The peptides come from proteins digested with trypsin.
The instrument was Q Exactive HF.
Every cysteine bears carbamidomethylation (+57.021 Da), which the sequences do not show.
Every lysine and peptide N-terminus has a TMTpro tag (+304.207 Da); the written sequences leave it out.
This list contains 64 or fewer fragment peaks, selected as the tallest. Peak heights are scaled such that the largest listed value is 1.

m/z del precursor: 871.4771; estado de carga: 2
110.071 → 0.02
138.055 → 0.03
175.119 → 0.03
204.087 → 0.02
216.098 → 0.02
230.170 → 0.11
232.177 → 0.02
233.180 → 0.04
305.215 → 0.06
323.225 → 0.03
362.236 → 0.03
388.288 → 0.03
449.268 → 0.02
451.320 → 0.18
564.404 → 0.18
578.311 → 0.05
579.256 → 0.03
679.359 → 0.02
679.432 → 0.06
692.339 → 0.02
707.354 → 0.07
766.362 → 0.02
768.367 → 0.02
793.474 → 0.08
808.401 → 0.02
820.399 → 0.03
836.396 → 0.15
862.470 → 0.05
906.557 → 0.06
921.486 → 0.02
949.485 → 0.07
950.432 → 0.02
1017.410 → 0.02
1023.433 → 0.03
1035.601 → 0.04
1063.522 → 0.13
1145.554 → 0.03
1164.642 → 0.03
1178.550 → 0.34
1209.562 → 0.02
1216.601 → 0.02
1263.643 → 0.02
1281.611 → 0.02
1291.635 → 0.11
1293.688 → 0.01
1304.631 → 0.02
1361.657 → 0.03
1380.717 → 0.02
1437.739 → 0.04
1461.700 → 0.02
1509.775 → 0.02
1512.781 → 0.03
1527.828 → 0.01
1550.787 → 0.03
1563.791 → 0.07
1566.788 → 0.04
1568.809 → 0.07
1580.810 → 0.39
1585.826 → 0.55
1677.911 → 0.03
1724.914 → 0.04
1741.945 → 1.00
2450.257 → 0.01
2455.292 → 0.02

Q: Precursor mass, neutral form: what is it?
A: 1740.940 Da, i.e. (m/z − 1.00728) × 2.

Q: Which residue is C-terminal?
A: Residue: lysine (K).

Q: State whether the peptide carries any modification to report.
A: None.

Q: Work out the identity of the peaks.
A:
y_1 +K 451.32
y_2 +I 564.40
y_3 +D 679.43
y_4 +N 793.47
y_5 +L 906.56
y_6 +E 1035.60
y_7 +E 1164.64
y_8 +E 1293.69
y_9 +S 1380.72
b_1 +G 362.24
b_2 +S 449.27
b_3 +E 578.31
b_4 +E 707.35
b_5 +E 836.40
b_6 +L 949.49
b_7 +N 1063.52
b_8 +D 1178.55
b_9 +I 1291.64
a_4 679.36
a_5 808.40
a_6 921.49
a_9 1263.64
precursor-H2O++ 862.47
precursor 1741.95
cleaved tag 305.22

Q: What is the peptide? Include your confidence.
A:
1) GSEEELNDIK	0.99

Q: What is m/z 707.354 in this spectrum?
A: m/z 707.354 is assigned as b_4, that is, the first 4 residues (GSEE), charge 1+.

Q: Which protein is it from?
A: DnaJ heat shock protein family (Hsp40) member C9 (Dnajc9, A0ABK0KXH0), residues 122 to 131.